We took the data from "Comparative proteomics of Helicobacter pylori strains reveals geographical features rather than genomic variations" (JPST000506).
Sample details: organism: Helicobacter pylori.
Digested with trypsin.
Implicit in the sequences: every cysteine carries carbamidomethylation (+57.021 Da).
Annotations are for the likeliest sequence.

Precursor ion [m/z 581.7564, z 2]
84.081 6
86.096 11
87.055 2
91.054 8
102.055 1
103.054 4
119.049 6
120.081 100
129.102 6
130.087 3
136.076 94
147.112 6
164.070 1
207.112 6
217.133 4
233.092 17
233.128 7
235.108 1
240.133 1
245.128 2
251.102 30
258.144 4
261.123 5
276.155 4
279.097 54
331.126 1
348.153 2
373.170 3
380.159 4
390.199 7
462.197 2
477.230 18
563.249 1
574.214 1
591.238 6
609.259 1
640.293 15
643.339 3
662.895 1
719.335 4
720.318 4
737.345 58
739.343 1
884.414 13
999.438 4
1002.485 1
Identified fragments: y1 at 147.112 | y2 at 276.155 | y3 at 390.199 | y4 at 477.230 | y5 at 640.293 | y6 at 737.345 | y7 at 884.414 | y8 at 999.438 | b2 at 279.097 | y1-H2O at 129.102 | y1-NH3 at 130.087 | y2-H2O at 258.144 | y3-NH3 at 373.170 | y6-H2O at 719.335 | y6-NH3 at 720.318 | a2 at 251.102 | int. FP-CO at 217.133 | int. PY-CO at 233.128 | int. FP at 245.128 | int. PY at 261.123 | int. SNE at 331.126 | int. PYS at 348.153 | int. PYSN at 462.197 | int. PYSNE at 591.238 | K-NH3 immonium at 84.081 | N immonium at 87.055 | E immonium at 102.055 | F immonium at 120.081 | Y immonium at 136.076
Best candidate: YDFPYSNEK
Match confidence: 99%
Close rivals: nothing close
Modified residues: none
Chemical formula: C54H71N11O18
Monoisotopic mass: 1161.4979 Da
Precursor error: +0.3 ppm
Matched intensity: 87%
Cleavages seen: 8 of 8
Neutral mass: 1161.498 Da
Order not shown by the fragments: none